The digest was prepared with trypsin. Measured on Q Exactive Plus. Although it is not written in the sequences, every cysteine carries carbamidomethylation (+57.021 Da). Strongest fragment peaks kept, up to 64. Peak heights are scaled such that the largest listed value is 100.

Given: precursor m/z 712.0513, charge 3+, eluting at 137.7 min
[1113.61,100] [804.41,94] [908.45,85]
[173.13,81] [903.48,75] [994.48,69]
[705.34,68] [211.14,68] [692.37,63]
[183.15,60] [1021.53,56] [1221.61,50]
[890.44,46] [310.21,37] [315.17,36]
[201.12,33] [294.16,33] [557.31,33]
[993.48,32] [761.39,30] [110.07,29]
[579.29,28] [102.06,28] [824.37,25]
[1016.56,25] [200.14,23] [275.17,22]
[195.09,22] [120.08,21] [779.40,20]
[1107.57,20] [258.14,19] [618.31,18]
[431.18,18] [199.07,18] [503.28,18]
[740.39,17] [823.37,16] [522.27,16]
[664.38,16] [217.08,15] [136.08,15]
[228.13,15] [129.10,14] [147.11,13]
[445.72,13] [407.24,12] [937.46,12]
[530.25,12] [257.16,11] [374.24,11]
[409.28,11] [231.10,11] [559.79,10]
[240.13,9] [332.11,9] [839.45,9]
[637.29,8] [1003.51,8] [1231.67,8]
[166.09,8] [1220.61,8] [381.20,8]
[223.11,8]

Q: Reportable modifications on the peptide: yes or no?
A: No modification to report.

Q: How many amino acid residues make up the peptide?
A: 20 residues.

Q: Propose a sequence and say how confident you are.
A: GHVIDGISELPLVVSDEVQK
Estimated confidence: 0.99

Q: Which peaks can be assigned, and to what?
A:
102.06  imm E
110.07  imm H
129.10  y_1-H2O
147.11  y_1
183.15  LP-CO internal
195.09  b_2
199.07  SE-H2O internal
200.14  VQ-CO internal
211.14  LP internal
217.08  SE internal
228.13  VQ internal
257.16  y_2-H2O
258.14  y_2-NH3
275.17  y_2
294.16  b_3
310.21  PLV internal
332.11  SDE internal
374.24  y_3
381.20  b_8-H2O 2+
407.24  b_4
409.28  PLVV internal
431.18  VSDE internal
445.72  b_9-H2O 2+
503.28  y_4
522.27  b_5
557.31  y_10 2+
559.79  b_11 2+
579.29  b_6
618.31  y_5
664.38  a_7
692.37  b_7
705.34  y_6
761.39  b_8-H2O
779.40  b_8
804.41  y_7
890.44  b_9-H2O
903.48  y_8
908.45  b_9
1003.51  b_10-H2O
1016.56  y_9
1021.53  b_10
1113.61  y_10
1231.67  b_12
Another precursor seems to contribute: TVNLGLWREEGF, charge 2, m/z 710.86; its peaks: y_1 166.09, b_2 201.12, y_2 223.11, b_3 315.17, y_5 637.29, y_6 823.37, y_8 993.48, y_10 1220.61